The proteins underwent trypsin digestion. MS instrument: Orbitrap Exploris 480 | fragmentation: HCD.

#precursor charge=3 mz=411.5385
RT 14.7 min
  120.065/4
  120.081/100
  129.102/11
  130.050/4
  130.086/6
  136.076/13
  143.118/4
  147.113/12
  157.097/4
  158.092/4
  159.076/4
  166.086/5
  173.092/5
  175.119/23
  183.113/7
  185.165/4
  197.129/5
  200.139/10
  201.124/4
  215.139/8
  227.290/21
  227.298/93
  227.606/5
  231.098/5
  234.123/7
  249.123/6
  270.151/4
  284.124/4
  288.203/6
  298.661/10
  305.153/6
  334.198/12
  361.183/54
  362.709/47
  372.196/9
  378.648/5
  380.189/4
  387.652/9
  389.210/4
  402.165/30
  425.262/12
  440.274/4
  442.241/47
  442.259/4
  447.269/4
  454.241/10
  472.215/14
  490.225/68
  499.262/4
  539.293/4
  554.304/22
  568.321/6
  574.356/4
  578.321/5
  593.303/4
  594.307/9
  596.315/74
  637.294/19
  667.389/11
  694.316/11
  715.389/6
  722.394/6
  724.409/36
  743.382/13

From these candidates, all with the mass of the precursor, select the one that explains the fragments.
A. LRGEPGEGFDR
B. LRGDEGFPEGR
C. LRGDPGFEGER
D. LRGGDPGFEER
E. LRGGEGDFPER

Candidate C: LRGDPGFEGER. Number of matched b and y ions: 1 for A, 3 for B, 12 for C, 5 for D and 1 for E.

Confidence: 99%
Fragment ions: 120.081 = imm F, 158.092 = y1-NH3, 175.119 = y1, 270.151 = b5²⁺, 298.661 = b6²⁺, 361.183 = y3, 372.196 = b7²⁺, 442.241 = b4, 472.215 = y4-H2O, 490.225 = y4, 539.293 = b5, 568.321 = a6, 596.315 = b6, 637.294 = y5, 694.316 = y6, 715.389 = a7, 743.382 = b7